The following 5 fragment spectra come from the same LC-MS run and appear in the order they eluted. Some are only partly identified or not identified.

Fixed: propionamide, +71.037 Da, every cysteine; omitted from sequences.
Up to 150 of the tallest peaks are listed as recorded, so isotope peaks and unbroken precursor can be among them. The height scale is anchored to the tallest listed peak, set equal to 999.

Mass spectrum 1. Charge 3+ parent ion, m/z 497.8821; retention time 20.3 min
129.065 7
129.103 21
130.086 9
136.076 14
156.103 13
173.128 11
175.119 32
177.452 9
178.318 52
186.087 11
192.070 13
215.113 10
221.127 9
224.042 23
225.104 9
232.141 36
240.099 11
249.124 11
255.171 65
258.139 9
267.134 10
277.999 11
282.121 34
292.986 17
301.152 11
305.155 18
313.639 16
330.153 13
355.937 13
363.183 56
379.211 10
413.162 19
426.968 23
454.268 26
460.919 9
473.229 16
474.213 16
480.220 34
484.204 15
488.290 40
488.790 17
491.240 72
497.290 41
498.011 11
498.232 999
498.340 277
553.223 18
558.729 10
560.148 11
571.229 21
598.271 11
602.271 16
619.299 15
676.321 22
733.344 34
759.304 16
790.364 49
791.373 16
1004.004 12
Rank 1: no confident match

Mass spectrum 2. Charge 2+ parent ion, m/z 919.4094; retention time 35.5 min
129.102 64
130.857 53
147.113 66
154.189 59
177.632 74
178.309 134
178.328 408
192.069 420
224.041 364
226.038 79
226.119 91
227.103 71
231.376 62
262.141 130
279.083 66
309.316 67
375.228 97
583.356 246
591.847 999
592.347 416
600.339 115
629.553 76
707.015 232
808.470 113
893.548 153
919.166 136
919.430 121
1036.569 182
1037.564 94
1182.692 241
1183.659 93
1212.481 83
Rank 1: no reliable match

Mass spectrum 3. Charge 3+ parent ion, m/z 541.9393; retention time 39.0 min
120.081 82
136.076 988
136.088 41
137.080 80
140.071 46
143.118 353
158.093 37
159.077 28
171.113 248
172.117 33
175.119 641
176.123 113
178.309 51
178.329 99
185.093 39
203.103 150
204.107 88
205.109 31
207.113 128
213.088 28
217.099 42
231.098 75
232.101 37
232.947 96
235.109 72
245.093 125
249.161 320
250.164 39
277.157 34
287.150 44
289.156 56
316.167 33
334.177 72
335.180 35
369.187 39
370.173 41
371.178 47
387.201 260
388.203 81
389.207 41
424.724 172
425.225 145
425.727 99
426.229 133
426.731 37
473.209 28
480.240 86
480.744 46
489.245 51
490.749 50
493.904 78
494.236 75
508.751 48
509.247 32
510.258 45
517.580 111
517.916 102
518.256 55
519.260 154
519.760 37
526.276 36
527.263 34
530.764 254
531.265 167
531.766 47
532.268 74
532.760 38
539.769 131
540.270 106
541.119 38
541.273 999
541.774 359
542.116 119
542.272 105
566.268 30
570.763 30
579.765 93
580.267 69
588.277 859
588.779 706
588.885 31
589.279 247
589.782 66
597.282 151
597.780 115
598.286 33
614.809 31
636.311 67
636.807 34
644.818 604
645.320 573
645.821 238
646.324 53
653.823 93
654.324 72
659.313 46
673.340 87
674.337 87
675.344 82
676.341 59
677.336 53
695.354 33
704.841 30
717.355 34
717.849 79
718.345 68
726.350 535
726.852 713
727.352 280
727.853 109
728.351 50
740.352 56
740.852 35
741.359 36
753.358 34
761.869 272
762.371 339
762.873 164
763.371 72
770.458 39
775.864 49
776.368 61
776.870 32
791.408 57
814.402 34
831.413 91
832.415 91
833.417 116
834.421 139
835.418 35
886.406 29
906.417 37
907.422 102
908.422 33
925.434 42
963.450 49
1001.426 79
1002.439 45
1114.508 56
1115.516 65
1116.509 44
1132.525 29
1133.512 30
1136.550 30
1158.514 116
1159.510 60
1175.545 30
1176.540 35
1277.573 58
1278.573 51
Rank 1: not identified

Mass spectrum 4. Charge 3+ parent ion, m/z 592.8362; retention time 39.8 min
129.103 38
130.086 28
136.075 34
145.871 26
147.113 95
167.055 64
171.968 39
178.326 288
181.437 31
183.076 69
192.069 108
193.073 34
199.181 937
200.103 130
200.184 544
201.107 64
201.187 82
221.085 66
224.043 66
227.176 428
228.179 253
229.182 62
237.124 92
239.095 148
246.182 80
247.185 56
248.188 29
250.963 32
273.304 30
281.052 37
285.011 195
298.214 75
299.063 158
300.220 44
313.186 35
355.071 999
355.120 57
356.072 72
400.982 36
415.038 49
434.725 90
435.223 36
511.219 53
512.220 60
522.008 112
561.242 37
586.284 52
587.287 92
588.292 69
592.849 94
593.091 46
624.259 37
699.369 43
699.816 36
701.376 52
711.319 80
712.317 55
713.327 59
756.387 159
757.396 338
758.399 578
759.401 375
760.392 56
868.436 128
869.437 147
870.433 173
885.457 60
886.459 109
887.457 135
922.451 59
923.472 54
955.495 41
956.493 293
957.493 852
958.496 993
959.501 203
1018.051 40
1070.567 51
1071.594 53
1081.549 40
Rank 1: no confident match

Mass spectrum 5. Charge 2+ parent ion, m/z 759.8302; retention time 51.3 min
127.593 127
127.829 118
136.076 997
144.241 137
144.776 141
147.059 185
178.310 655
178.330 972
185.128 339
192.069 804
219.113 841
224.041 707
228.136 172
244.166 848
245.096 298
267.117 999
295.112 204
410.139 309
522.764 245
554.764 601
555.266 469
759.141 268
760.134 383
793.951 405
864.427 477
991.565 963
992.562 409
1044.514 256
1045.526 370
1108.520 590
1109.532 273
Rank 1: unknown

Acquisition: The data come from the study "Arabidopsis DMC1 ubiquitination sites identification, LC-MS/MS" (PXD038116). Conditions of this sample: organism: Arabidopsis thaliana; material: recombinant DMC1 protein purified from Escherichia coli; treatment: in vitro ubiquitination assay. Proteins were digested with trypsin. Mass spectrometer: Orbitrap Fusion Lumos.